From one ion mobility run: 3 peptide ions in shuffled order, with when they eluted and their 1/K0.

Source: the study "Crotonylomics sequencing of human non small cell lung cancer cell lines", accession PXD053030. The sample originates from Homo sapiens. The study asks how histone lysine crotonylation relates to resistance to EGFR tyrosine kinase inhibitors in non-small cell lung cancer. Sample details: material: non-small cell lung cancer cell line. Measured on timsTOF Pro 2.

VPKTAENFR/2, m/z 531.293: 9.5 min, 1/K0 0.897
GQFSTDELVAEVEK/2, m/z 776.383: 40.6 min, 1/K0 1.047
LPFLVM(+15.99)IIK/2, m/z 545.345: 55.5 min, 1/K0 0.894